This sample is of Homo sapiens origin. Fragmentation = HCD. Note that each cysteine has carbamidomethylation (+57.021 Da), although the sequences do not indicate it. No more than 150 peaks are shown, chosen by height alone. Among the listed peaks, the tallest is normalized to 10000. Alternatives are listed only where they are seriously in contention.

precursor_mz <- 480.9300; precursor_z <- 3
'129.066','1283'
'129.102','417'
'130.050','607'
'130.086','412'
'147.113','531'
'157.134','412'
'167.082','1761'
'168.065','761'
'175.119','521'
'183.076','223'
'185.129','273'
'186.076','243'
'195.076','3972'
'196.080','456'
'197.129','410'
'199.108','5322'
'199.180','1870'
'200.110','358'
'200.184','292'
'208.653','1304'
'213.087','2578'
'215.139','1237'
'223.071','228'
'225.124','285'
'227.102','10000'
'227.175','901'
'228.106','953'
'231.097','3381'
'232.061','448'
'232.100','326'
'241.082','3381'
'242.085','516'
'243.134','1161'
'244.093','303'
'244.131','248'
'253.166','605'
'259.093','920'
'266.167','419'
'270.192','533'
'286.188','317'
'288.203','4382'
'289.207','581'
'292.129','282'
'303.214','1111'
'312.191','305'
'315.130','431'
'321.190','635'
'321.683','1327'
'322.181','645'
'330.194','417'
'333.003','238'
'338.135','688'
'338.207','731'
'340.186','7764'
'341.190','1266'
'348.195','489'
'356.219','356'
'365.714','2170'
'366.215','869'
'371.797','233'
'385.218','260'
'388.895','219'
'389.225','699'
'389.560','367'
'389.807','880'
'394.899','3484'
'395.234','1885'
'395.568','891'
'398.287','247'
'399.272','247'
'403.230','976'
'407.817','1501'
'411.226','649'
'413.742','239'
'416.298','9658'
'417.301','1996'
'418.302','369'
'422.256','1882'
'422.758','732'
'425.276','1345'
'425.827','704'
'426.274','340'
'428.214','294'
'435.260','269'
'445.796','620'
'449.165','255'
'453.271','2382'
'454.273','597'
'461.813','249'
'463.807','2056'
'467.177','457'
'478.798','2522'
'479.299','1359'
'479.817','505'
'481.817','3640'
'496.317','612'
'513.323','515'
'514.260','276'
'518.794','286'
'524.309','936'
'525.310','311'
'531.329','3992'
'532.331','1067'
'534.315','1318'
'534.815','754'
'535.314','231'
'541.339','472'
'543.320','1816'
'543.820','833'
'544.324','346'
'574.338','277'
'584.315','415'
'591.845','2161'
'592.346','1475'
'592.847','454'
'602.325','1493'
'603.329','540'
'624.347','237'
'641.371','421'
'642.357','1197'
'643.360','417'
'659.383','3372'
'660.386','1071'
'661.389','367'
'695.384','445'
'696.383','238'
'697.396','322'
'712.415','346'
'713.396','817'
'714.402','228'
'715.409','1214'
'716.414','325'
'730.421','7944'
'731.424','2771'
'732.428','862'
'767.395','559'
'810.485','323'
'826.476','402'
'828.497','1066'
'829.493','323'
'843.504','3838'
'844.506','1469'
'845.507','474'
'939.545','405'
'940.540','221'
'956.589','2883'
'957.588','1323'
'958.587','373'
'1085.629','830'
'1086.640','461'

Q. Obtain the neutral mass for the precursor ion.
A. Taking the proton mass 1.00728 off the m/z and then multiplying by 3 gives 1439.768 Da.

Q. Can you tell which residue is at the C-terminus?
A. Lysine (K).

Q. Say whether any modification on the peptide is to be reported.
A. No, there is none to report.

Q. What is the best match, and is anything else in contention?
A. EEPELLAQDIRK, very high, 99%

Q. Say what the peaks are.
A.
y1-H2O	129.102
y1-NH3	130.086
y1	147.113
LA-CO internal	157.134
LA internal	185.129
EP-CO internal	199.108
LL-CO internal	199.180
EP-CO internal M+1	200.110
LL-CO internal M+1	200.184
y3^2	208.653
EL-CO internal	215.139
EL-H2O internal	225.124
EP internal	227.102
LL internal	227.175
EP internal M+1	228.106
a2	231.097
a2 M+1	232.100
b2-H2O	241.082
b2-H2O M+1	242.085
EL internal	243.134
QD internal	244.093
b2	259.093
y4^2	266.167
IR internal	270.192
y2-NH3	286.188
y2	303.214
AQD internal	315.130
y5-H2O^2	321.190
y5-NH3^2	321.683
y5^2	330.194
b3-H2O	338.135
ELL-H2O internal	338.207
PEL internal	340.186
PEL internal M+1	341.190
ELL internal	356.219
y6^2	365.714
y6^2 M+1	366.215
DIR internal	385.218
y10^3	394.899
y10^3 M+1	395.234
y10^3 M+2	395.568
y3-H2O	398.287
y3-NH3	399.272
y7-NH3^2	413.742
y3	416.298
y3 M+1	417.301
y3 M+2	418.302
y7^2	422.256
y7^2 M+1	422.758
LLAQ internal	426.274
LAQD internal	428.214
PELL internal	453.271
PELL internal M+1	454.273
b4-H2O	467.177
y8^2	478.798
y8^2 M+1	479.299
PELLA internal	524.309
PELLA internal M+1	525.310
y4	531.329
y4 M+1	532.331
y9-H2O^2	534.315
y9-H2O^2 M+1	534.815
y9-H2O^2 M+2	535.314
y9^2	543.320
y9^2 M+1	543.820
y9^2 M+2	544.324
y10^2	591.845
y10^2 M+1	592.346
y10^2 M+2	592.847
y5-H2O	641.371
y5-NH3	642.357
y5-NH3 M+1	643.360
y5	659.383
y5 M+1	660.386
y5 M+2	661.389
y6-H2O	712.415
y6-NH3	713.396
y6-NH3 M+1	714.402
y6	730.421
y6 M+1	731.424
y6 M+2	732.428
y7-NH3	826.476
y7	843.504
y7 M+1	844.506
y7 M+2	845.507
y8	956.589
y8 M+1	957.588
y8 M+2	958.587
y9	1085.629
y9 M+1	1086.640